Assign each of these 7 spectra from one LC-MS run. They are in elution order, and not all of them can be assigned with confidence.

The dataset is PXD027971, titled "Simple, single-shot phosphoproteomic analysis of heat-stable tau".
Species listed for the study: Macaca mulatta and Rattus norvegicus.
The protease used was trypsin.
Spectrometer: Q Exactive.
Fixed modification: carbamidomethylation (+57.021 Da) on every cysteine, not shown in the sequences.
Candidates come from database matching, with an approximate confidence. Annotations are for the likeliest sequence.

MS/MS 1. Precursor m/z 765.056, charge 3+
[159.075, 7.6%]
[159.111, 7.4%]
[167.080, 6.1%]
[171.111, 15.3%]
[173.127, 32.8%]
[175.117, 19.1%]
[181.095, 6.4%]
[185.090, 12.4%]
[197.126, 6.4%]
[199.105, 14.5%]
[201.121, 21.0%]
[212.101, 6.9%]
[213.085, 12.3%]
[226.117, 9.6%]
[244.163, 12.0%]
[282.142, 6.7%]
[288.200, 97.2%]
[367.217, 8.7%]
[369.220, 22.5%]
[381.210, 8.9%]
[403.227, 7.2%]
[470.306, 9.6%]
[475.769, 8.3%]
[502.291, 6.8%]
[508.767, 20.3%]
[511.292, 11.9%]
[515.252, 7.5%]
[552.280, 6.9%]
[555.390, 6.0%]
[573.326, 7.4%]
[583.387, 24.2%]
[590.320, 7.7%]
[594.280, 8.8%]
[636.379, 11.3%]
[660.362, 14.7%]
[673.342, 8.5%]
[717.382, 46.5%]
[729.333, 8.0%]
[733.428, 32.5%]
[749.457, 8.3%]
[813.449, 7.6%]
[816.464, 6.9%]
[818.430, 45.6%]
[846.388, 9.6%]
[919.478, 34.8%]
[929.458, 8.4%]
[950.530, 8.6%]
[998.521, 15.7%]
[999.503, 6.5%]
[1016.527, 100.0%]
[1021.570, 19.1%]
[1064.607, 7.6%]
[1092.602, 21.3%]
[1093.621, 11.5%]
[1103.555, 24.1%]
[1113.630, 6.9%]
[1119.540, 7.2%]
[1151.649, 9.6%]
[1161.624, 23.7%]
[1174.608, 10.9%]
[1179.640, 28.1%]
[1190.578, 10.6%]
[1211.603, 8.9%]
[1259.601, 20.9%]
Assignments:
y1 +R	175.117
y2 +I	288.200
y3 +D	403.227
y4 +V	502.291
y5 +A	573.326
y6 +S	660.362
y7 +G	717.382
y8 +T	818.430
y9 +T	919.478
y10 +P	1016.527
y10 2+	508.767
y11 +S	1103.555
y11 2+	552.280
y12 +A	1174.608
b2 +TV	201.121
b4 +IR	470.306
b5 +L	583.387
b11	1119.540
b12 +A	1190.578
y10-H2O	998.521
y10-NH3	999.503
b7-H3PO4	749.457
b10-H3PO4	950.530
b10-H3PO4 2+	475.769
b11-H3PO4	1021.570
b11-H3PO4 2+	511.292
b12-H3PO4	1092.602
b13-H3PO4	1179.640
b13-H2O	1259.601
b13-H3PO4 2+	590.320
a2	173.127
a5	555.390
internal AS	159.075
internal SP-H2O	167.080
internal AV	171.111
internal PT-H2O	181.095
internal SP	185.090
internal PT	199.105
What it could be: {"TVIRLPS[Phospho]GSGAASPTTGSAVDIR": "weak", "TVIRLPSGS[Phospho]GAASPTTGSAVDIR": "weak"}
Positional isomers that this scan does not fully resolve.
Taxon: Rattus norvegicus

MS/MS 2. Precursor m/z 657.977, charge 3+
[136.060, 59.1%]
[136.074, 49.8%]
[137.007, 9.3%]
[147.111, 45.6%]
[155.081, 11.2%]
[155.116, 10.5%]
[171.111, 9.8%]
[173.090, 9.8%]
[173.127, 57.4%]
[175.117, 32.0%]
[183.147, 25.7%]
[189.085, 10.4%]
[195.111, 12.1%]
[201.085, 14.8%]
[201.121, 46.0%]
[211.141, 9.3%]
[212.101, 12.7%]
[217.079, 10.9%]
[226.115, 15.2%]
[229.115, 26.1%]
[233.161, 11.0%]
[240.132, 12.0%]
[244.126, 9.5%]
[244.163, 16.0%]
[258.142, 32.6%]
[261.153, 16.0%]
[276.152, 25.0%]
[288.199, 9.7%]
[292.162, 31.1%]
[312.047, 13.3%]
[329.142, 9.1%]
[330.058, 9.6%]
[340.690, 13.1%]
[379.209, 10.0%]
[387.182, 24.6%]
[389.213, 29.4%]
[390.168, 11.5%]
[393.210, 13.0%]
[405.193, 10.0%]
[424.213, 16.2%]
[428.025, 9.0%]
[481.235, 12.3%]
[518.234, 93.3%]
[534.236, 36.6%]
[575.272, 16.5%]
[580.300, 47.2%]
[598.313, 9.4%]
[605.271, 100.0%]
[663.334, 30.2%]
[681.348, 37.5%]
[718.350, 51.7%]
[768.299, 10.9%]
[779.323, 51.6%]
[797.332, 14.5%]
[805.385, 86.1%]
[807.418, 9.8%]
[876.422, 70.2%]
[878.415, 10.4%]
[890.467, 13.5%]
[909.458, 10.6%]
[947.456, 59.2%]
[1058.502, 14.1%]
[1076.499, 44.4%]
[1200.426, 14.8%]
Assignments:
y1 +K	147.111
y2 +E	276.152
y3 +E	405.193
y4 +E	534.236
y5 +A	605.271
y6 +L	718.350
y7 +S	805.385
y8 +A	876.422
y9 +A	947.456
y10 +E	1076.499
b2 +TS	189.085
b8	797.332
y2-H2O	258.142
y3-H2O	387.182
b4-H3PO4	329.142
b7-H3PO4	598.313
b8-H2O	779.323
internal LG	171.111
internal EA-CO	173.090
internal VT-CO	173.127
internal EA	201.085
internal VT	201.121
internal VE	229.115
What it could be: {"TSS[Phospho]ALGVTVEAASLAEEEK": "moderate", "TS[Phospho]SALGVTVEAASLAEEEK": "very weak"}
Positional isomers that this scan does not fully resolve.
Taxon: Rattus norvegicus

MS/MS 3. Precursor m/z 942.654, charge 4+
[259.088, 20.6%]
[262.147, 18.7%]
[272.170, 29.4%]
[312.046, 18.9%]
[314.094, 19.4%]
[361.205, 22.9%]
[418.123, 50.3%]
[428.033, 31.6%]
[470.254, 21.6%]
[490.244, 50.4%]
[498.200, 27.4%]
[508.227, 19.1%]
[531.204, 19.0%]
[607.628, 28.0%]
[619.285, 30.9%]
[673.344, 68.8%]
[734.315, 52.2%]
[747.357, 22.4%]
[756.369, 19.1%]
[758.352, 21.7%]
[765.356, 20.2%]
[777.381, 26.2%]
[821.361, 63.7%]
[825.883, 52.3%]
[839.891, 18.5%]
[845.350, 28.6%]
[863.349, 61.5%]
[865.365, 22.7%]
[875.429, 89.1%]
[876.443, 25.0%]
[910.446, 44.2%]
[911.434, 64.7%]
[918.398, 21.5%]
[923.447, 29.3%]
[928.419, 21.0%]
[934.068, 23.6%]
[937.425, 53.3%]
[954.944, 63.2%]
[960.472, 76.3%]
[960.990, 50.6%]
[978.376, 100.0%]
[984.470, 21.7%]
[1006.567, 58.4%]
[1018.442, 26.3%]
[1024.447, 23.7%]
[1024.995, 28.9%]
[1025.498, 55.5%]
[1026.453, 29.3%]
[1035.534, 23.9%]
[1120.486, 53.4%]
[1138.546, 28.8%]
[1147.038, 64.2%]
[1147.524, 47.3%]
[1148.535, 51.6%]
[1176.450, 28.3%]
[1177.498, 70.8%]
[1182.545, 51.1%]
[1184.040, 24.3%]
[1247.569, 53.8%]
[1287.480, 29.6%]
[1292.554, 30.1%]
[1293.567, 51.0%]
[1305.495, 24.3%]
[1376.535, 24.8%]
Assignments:
y3 +DVK	361.205
y4 +E	490.244
y5 +E	619.285
y6 +D	734.315
y7 +E	863.349
y8 +D	978.376
b17 2+	911.434
b18 2+ +V	960.990
b19 2+ +E	1025.498
b21 2+ +ED	1147.524
b21 3+	765.356
b23 2+ +AE	1247.569
y7-H2O	845.350
y10-H3PO4	1176.450
y11-H3PO4	1305.495
y12-H3PO4	1376.535
b21-H2O 2+	1138.546
What it could be: {"LKCGS[Phospho]GPVHISGQHLVAVEEDAES[Phospho]EDEDEEDVK": "weak", "LKCGSGPVHIS[Phospho]GQHLVAVEEDAES[Phospho]EDEDEEDVK": "very weak"}
Positional isomers that this scan does not fully resolve.

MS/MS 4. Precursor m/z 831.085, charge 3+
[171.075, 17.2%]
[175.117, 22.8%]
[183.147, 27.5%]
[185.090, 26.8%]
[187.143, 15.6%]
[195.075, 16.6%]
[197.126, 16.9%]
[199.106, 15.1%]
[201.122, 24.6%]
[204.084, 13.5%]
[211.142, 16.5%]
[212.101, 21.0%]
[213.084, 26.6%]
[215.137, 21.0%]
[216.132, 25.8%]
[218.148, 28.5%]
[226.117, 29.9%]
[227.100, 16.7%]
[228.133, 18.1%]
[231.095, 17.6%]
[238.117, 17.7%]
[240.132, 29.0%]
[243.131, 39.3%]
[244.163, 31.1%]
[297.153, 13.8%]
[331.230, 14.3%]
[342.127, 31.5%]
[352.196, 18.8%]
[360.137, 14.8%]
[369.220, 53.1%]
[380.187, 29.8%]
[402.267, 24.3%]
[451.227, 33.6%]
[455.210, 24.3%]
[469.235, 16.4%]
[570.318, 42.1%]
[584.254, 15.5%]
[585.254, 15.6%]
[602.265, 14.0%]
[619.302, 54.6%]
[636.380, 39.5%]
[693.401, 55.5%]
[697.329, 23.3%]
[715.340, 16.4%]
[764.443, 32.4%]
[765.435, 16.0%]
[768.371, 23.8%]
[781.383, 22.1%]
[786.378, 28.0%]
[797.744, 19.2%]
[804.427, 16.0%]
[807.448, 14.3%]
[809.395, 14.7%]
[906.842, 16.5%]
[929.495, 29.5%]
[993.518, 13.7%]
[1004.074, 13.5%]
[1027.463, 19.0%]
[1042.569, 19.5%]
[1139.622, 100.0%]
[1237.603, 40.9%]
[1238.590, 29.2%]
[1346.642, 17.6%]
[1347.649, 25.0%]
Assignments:
y2 +AK	218.148
y3 +L	331.230
y4 +A	402.267
y9	1027.463
y11 +PL	1237.603
y11 2+	619.302
b2 +ET	231.095
b3 +E	360.137
b5 +LE	602.265
b6 +L	715.340
b7 +A	786.378
y2-NH3	201.122
y9-H3PO4	929.495
y10-H3PO4	1042.569
y11-H3PO4	1139.622
y11-H3PO4 2+	570.318
y17-H3PO4 2+	804.427
b2-H2O	213.084
b3-H2O	342.127
b4-H2O	455.210
b5-H2O	584.254
b6-H2O	697.329
b7-H2O	768.371
internal PL-CO	183.147
internal PL	211.142
internal EL-CO	215.137
internal APA	240.132
internal EL	243.131
internal PAAG	297.153
internal PAAGTA	469.235
What it could be: {"ETELELAPAAGTAPLSET[Phospho]EVALAK": "moderate", "ETELELAPAAGTAPLS[Phospho]ETEVALAK": "very weak"}
Positional isomers that this scan does not fully resolve.
Taxon: Rattus norvegicus

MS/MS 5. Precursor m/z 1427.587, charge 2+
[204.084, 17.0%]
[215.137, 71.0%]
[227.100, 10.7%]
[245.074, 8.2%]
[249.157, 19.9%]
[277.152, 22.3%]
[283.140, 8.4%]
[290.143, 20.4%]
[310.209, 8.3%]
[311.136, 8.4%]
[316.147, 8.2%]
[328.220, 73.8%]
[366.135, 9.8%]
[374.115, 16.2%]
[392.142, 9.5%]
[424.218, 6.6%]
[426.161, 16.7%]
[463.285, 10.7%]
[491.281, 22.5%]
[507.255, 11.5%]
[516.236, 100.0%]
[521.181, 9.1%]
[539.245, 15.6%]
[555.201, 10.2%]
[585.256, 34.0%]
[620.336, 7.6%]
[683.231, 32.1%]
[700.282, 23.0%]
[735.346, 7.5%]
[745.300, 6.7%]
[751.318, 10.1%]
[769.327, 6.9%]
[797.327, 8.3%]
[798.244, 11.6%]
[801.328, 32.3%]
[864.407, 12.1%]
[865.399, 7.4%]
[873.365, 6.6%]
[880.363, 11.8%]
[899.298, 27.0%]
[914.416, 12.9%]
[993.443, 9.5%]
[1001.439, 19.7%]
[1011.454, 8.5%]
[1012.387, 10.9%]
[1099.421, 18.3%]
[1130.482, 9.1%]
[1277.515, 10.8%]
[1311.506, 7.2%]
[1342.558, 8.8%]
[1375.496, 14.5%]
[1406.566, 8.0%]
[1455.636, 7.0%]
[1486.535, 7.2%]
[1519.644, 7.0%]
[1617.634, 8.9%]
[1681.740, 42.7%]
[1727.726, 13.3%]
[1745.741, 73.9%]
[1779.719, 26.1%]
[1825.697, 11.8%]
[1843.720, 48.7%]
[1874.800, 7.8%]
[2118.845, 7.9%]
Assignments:
y2 +DR	290.143
y4 +PE	516.236
y5 +S[Phospho]	683.231
y7 +TD	899.298
y8 +L	1012.387
y9 +S	1099.421
y11 +M[Oxidation]E	1375.496
y15	1843.720
b2 +TI	215.137
b3 +L	328.220
b4 +Y	491.281
b8	1011.454
y5-H3PO4	585.256
y6-H3PO4	700.282
y7-H3PO4	801.328
y8-H3PO4	914.416
y9-H3PO4	1001.439
y10-H3PO4	1130.482
y11-H3PO4	1277.515
y12-H3PO4	1406.566
y12-H2O	1486.535
y13-H3PO4	1519.644
y15-H3PO4	1745.741
y15-CH4SO	1779.719
y15-H2O	1825.697
y15-H3PO4 2+	873.365
y18-H3PO4	2118.845
y21-H2O 2+	1311.506
b3-H2O	310.209
b5-H2O	620.336
b7-H2O	864.407
b8-H2O	993.443
a4	463.285
internal EP	227.100
internal DE	245.074
internal LY-CO	249.157
internal LY	277.152
internal YF-CO	283.140
internal YF	311.136
internal DEE	374.115
internal FDE	392.142
internal LYF	424.218
internal YFD	426.161
internal FDEE	521.181
internal LYFD	539.245
internal YFDE	555.201
internal PELEM[Oxidation]E	745.300
What it could be: {"TILYFDEEPELEM[Oxidation]ESLTDS[Phospho]PEDR": "strong"}
Modifications: oxidation on M13 and phosphorylation on S19
Calculated monoisotopic mass: 2853.1827 Da
Intensity explained: 83%
Backbone bonds with an ion: 11 of 22
Taxon: Rattus norvegicus

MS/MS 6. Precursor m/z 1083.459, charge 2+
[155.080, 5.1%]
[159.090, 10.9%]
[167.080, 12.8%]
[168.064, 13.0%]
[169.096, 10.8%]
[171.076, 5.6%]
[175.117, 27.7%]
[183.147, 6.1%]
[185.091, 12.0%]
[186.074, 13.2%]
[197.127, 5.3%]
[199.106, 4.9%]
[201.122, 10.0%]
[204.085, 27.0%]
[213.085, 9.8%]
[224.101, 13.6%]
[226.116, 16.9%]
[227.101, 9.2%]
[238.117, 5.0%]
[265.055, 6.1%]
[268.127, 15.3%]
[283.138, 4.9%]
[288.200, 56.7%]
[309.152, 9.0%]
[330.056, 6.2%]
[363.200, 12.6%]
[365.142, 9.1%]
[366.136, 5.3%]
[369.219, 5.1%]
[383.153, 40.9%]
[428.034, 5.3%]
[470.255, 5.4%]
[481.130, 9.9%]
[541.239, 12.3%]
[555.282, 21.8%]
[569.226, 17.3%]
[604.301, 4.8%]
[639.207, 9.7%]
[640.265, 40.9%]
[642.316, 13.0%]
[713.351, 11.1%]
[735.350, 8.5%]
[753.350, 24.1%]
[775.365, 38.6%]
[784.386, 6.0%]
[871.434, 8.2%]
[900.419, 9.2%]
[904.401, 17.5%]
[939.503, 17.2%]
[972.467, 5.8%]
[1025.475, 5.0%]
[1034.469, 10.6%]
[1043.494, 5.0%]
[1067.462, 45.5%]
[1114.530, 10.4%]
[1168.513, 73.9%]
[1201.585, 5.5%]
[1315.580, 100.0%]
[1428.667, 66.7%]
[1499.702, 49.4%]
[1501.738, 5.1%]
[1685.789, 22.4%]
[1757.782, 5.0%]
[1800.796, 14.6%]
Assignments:
y1 +R	175.117
y2 +I	288.200
y5 +SND	604.301
y7 +GN	775.365
y8 +E	904.401
y9 +Y	1067.462
y10 +T	1168.513
y11 +F	1315.580
y12 +L	1428.667
y13 +A	1499.702
y14 +W	1685.789
y15 +D	1800.796
b2 +S[Phospho]P	265.055
b4 +TD	481.130
b2-H3PO4	167.080
b3-H3PO4	268.127
b4-H3PO4	383.153
b5-H3PO4	569.226
b6-H3PO4	640.265
b7-H3PO4	753.350
b8-H3PO4	900.419
parent-H3PO4 2+	1034.469
internal PT	199.106
imm W	159.090
What it could be: {"S[Phospho]PTDWALFTYEGNSNDIR": "strong"}
Modifications: phosphorylation on S1
Calculated monoisotopic mass: 2164.9103 Da
Intensity explained: 66%
Backbone bonds with an ion: 13 of 17

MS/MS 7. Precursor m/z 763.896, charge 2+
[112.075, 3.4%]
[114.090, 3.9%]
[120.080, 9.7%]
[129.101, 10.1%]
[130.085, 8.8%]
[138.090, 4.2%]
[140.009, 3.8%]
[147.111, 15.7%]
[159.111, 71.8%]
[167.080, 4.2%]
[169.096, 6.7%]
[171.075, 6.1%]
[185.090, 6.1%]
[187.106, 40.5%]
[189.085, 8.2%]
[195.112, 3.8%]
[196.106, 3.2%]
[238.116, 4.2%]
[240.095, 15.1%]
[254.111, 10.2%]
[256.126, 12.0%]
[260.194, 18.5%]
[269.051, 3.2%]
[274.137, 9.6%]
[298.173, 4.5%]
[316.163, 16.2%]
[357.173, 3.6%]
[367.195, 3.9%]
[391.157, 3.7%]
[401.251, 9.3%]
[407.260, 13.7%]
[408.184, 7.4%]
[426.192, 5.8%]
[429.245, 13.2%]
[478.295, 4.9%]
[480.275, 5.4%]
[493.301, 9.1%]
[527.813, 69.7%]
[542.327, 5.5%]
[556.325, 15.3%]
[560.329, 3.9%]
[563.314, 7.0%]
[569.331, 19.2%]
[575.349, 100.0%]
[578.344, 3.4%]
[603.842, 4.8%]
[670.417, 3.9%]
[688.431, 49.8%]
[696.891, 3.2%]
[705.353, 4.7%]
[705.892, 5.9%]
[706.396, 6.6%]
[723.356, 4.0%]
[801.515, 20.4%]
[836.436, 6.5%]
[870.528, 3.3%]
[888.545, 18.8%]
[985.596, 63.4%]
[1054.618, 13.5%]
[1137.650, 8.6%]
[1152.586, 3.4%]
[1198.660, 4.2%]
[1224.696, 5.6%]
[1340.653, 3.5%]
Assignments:
y1 +K	147.111
y2 +L	260.194
y3 +F	407.260
y4 +A	478.295
y5 +P	575.349
y6 +L	688.431
y7 +I	801.515
y8 +S	888.545
y9 +P	985.596
y9 2+	493.301
y10 +S[Phospho]	1152.586
b2 +SV	187.106
b3 +S	274.137
y1-H2O	129.101
y1-NH3	130.085
y8-H2O	870.528
y10-H3PO4	1054.618
y10-H3PO4 2+	527.813
b2-H2O	169.096
b3-H2O	256.126
b4-H2O	357.173
a2	159.111
internal PS-H2O	167.080
internal ST-H2O	171.075
internal PS	185.090
internal ST	189.085
internal TS[Phospho]	269.051
internal PSI	298.173
internal PAF	316.163
internal LPAF	429.245
imm F	120.080
What it could be: {"SVSTS[Phospho]PSILPAFLK": "very strong"}
Modifications: phosphorylation on S5
Calculated monoisotopic mass: 1525.7793 Da
Intensity explained: 76%
Backbone bonds with an ion: 12 of 13
Taxon: Rattus norvegicus